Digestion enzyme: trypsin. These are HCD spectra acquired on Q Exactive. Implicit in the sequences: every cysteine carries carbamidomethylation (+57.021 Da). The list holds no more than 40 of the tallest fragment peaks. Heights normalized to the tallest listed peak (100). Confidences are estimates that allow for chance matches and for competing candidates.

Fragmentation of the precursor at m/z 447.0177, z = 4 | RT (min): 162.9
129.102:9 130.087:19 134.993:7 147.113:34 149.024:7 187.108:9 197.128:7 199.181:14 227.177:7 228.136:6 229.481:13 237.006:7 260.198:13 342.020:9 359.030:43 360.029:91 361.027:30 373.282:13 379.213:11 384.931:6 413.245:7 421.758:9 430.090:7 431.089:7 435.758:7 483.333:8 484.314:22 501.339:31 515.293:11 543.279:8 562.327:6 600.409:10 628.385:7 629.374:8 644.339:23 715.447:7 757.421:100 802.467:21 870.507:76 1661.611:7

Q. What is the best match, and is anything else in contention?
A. {"ISRGTIEILSDVQLIK": "secure"}

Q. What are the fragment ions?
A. 147.113 y1 | 260.198 y2 | 373.282 y3 | 501.339 y4 | 600.409 y5 | 715.447 y6 | 802.467 y7 | 515.293 b5 | 628.385 b6 | 757.421 b7 | 379.213 b7(2+) | 870.507 b8 | 435.758 b8(2+) | 129.102 y1-H2O | 130.087 y1-NH3 | 483.333 y4-H2O | 484.314 y4-NH3 | 199.181 int(IL-CO) | 227.177 int(IL) | 228.136 int(VQ)